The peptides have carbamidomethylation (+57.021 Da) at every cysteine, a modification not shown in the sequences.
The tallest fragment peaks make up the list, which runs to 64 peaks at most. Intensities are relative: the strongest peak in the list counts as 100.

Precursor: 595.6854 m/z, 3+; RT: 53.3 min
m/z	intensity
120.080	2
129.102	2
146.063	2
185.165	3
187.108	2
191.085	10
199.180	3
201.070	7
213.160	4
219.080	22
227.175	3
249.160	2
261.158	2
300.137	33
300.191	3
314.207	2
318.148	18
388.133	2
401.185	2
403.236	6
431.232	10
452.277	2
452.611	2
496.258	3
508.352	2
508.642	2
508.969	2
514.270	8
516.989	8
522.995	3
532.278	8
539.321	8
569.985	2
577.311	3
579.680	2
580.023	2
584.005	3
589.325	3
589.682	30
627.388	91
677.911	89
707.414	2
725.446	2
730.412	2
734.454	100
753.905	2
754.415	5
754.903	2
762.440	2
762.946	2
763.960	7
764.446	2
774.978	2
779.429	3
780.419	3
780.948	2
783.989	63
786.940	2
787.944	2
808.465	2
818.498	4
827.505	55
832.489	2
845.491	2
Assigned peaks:
ion	m/z
int(VL-28)	185.17
int(SV)	187.11
a2	191.09
int(LL-28)	199.18
b2-18	201.07
int(VL)	213.16
b2	219.08
int(LL)	227.18
b3-18	300.14
int(SVL)	300.19
int(VLT)	314.21
b3	318.15
a4	403.24
b4	431.23
b5-18	514.27
y15^3	523.00
b5	532.28
precursor-18^3	589.68
y12^2	627.39
y13^2	677.91
y14-18^2	725.45
y14^2	734.45
y15-18^2	774.98
y15^2	783.99
y16-18^2	818.50
y16^2	827.51
ID: MSVLTPLLLRGLTGSAR 0.90
Modifications: none; Molecular formula: C78H141N23O22S; Mass error: +0.1 ppm; Matched intensity: 85%

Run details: Sample conditions: run type: standard. The peptide ions were fragmented by HCD. No biological sample was used; the peptides were synthesised.